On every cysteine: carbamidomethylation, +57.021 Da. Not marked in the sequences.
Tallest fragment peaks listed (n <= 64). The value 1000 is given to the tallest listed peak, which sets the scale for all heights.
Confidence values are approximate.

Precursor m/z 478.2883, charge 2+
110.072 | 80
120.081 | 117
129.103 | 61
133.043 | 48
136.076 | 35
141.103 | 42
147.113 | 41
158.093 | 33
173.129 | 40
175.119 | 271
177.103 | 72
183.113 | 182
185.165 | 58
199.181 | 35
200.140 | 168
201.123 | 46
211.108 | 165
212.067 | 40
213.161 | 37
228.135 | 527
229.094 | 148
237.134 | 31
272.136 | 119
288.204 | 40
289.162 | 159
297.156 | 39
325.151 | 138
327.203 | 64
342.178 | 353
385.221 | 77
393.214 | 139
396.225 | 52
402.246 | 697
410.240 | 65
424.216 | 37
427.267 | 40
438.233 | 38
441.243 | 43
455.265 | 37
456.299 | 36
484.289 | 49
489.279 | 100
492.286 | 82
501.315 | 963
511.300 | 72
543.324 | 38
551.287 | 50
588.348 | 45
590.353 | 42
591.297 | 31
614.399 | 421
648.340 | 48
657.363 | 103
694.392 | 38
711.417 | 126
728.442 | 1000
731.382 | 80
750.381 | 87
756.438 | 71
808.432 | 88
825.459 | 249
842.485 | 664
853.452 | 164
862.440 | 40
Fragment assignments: y1-17 = 158.093, y1 = 175.119, internal LV-28 = 185.165, a2 = 200.140, b2-17 = 211.108, internal LV = 213.161, b2 = 228.135, internal NN = 229.094, y2-17 = 272.136, y2 = 289.162, b3-17 = 325.151, internal NLV = 327.203, b3 = 342.178, y3-17 = 385.221, y3 = 402.246, a4 = 427.267, b4-17 = 438.233, internal NNLV = 441.243, b4 = 455.265, y4-17 = 484.289, y4 = 501.315, y5 = 614.399, y6-17 = 711.417, y6 = 728.442, y7-17 = 825.459, y7 = 842.485
Top candidate: INNLVINR, probability 0.99
PTMs: none
Formula: C41H74N14O12
Cleavages seen: 7 of 7
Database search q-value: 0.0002
From protein: glycerol-3-phosphate dehydrogenase (VC_A0747, Q9KLJ7)
Precursor neutral mass: 954.562 Da

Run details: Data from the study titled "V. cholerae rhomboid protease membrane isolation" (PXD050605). The sample material stems from Vibrio cholerae O1 biovar El Tor str. N16961. Sample conditions: strain: N16961; material: membrane fraction; fraction: gel band 10. Protein digestion was performed with trypsin. The mass spectrometer used for acquisition was Orbitrap Fusion Lumos.